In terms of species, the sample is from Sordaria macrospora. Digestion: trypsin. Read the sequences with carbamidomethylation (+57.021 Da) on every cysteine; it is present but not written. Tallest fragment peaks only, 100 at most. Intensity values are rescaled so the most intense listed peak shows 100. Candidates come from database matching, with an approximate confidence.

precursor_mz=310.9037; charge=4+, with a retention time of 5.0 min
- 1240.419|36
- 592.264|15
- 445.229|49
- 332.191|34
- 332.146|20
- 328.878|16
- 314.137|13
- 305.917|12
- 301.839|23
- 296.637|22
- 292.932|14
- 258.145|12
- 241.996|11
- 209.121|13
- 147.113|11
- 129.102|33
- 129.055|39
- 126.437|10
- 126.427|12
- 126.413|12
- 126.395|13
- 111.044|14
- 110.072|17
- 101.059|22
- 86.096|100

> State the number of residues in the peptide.
Residue count: 11.

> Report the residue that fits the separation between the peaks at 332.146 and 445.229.
Between the peaks lies a gap of 113.083, matching leucine or isoleucine (L/I), for which the residue mass is 113.084.

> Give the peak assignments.
y1 +K 147.113, y3 +GQ 332.191, b3 +HHG 332.146, b4 +I 445.229, b5 +M[+15.9949] 592.264, b5(2+) 296.637, y1-H2O 129.102, y2-NH3 258.145, b3-H2O 314.137, immonium L/I 86.096, immonium H 110.072

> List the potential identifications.
HHGIM[+15.9949]IGM[+15.9949]GQK
Confidence: 99%

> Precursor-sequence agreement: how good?
Error in ppm: +0.4 (calculated m/z 310.9036).